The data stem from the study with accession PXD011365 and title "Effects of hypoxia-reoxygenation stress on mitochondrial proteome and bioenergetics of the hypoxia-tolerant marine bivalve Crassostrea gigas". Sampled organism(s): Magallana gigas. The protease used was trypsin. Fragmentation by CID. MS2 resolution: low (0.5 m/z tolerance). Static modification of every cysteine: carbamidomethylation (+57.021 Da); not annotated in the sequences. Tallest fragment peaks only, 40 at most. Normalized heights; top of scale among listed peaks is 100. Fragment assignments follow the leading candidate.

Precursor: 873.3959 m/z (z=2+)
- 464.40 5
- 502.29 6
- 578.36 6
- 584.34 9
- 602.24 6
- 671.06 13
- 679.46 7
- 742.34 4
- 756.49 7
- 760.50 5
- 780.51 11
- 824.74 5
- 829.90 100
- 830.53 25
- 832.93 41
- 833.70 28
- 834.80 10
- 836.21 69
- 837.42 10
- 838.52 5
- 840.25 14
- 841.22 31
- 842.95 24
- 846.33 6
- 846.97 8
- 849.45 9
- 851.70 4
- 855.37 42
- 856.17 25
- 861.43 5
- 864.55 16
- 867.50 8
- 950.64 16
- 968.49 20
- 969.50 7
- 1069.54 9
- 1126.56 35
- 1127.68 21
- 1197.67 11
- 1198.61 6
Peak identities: y4 464.40, y5 578.36, b7-H2O 602.24, y6 679.46, y16-H2O^2 756.49, b9-H2O 760.50, y7 780.51, y17^2 829.90, y8-H2O 849.45, b10-H2O 861.43, p-H2O^2 864.55, y8 867.50, y9 968.49, y9 iso1 969.50, y10 1069.54, y11 1126.56, y11 iso1 1127.68, y12 1197.67, y12 iso1 1198.61
Peptide: SEGSSTAGTTSTTNTTSR (secure, 99%)
Molecular formula: C65H112N22O34; Mass error: +3.5 ppm; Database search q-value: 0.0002; Measured neutral mass: 1744.777 Da